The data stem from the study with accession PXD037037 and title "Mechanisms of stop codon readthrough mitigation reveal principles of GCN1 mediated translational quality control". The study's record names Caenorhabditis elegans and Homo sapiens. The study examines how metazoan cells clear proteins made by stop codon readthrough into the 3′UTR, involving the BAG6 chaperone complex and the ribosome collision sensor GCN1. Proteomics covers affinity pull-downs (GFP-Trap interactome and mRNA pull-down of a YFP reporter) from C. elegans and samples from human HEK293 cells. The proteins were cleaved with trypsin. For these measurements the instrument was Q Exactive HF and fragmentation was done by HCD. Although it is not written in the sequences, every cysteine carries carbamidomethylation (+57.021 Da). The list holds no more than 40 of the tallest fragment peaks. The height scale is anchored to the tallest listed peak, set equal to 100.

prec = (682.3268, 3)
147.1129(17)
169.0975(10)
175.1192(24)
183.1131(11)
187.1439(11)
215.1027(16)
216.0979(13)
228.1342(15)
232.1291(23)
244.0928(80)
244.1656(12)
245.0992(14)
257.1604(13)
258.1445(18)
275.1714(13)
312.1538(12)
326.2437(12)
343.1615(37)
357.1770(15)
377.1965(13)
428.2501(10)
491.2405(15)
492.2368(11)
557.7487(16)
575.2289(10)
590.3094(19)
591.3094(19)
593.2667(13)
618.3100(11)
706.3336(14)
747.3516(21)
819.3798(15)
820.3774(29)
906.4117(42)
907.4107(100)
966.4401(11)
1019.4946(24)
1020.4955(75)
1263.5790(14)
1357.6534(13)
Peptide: INEGHHPDVDAIEDEVQK
ID confidence: very strong, 99%
Theoretical neutral mass: 2043.9498 Da
Precursor error: +4.3 ppm
Intensity explained: 20%
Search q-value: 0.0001
Order taken from the database: G4-H6, P7-D10, D14-V16
Peak annotations:
147.1129,y1+
228.1342,b2+
257.1604,y2-H2O+
258.1445,y2-NH3+
275.1714,y2+
357.1770,b3+
557.7487,b10++
593.2667,b11++
618.3100,y5+
747.3516,y6+
966.4401,y17++
1357.6534,y12+